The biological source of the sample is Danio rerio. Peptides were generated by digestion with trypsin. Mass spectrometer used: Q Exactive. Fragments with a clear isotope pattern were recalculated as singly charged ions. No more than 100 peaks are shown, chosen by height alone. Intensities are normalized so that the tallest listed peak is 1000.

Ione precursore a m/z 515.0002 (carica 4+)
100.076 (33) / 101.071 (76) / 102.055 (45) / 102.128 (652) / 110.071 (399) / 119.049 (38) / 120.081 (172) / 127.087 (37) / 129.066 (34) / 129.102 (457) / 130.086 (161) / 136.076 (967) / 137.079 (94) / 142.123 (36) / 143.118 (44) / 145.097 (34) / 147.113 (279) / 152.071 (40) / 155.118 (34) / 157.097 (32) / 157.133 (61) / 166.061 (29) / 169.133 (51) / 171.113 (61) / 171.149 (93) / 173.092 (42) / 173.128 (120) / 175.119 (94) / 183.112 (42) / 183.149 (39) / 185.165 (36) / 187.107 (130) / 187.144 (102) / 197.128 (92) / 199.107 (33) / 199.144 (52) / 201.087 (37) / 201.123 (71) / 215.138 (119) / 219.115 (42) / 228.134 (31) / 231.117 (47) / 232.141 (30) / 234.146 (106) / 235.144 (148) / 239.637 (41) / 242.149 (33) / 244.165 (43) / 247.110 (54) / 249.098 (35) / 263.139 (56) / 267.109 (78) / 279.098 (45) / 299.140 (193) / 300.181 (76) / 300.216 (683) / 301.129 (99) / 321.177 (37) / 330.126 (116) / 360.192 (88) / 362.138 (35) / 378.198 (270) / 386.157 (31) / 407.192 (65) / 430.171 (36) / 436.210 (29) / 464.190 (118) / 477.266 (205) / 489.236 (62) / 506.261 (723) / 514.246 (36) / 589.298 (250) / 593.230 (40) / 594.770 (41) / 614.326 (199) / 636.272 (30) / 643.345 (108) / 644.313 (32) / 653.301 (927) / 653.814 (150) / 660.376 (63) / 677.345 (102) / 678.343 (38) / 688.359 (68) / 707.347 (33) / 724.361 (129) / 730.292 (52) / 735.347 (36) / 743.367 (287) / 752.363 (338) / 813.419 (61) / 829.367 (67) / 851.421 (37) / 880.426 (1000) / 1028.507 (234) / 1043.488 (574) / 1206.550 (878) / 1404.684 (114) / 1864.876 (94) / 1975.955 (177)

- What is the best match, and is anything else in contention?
  KYDVM[Oxidation]VVYYHEHVGSSK
Reliability: 99%

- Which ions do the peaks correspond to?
  880.426 y(8); 136.076 imm(Y); 653.301 b(5); 1206.550 y(10); 506.261 b(4); 1043.488 y(9); 129.102 y(1)-H2O; 110.071 imm(H); 752.363 b(6); 743.367 y(7); 147.113 y(1); 378.198 y(4); 589.298 b(5)-CH4SO; 477.266 y(5); 614.326 y(6); 130.086 y(1)-NH3; 235.144 VY-CO internal; 464.190 YYH internal; 1404.684 y(12); 234.146 y(2); 301.129 YH internal; 1864.876 y(16)-CH4SO; 137.079 imm(Y) isotope; 171.149 VV-CO internal; 267.109 HE internal; 407.192 b(3); 489.236 b(4)-NH3; 263.139 VY internal; 247.110 VM[Oxidation] internal; 199.144 VV internal; 102.055 imm(E); 279.098 YD internal; 219.115 VM[Oxidation]-CO internal; 594.770 y(10)-H2O++; 593.230 YYHE internal; 321.177 y(3); 430.171 YHE internal; 362.138 DVM[Oxidation] internal; 249.098 HE-H2O internal; 157.097 VG internal; 644.313 y(11)-H2O++; 636.272 b(5)-NH3

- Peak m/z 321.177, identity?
  The ion y(3) accounts for m/z 321.177: the last 3 residues (SSK), charge 1+.

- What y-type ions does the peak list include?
  y1, y2, y3, y4, y5, y6, y7, y8, y9, y10 and y12.

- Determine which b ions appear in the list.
  b3, b4, b5 and b6.